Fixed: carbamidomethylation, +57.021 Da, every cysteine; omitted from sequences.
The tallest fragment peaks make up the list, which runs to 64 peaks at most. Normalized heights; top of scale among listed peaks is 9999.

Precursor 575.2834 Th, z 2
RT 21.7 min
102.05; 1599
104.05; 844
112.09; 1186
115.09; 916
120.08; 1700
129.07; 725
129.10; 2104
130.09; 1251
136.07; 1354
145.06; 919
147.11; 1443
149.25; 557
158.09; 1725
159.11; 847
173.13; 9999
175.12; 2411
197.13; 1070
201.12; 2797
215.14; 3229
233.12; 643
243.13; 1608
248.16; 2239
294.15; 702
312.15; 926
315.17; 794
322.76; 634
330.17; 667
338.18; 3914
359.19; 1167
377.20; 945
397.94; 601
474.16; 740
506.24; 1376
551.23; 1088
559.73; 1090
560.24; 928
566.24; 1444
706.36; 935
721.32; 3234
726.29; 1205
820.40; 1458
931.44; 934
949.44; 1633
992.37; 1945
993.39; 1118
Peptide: SLENSLEETK - 0.99
Modifications: none
Chemical formula: C47H80N12O21
Monoisotopic mass: 1148.5561 Da
Share of listed intensity explained: 46%
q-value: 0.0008
Residues whose order the peaks leave open: S1-L2, S5-L6
Peak annotations: 147.11: y1, 248.16: y2, 377.20: y3, 506.24: y4, 706.36: y6, 820.40: y7, 949.44: y8, 201.12: b2, 330.17: b3, 129.10: y1-H2O, 130.09: y1-NH3, 359.19: y3-H2O, 931.44: y8-H2O, 312.15: b3-H2O, 173.13: a2, 315.17: internal NSL, 102.05: imm. E

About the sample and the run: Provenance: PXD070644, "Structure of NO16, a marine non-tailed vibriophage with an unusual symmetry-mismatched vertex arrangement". The study's record names Vibrio anguillarum and Elsinorevirus NO16. Sample conditions: material: SDS-PAGE gel band (60 kDa) of purified phage preparation; extract: in-gel trypsin digestion. Digestion: trypsin. Precursors were fragmented using HCD; instrument: Orbitrap Exploris 240.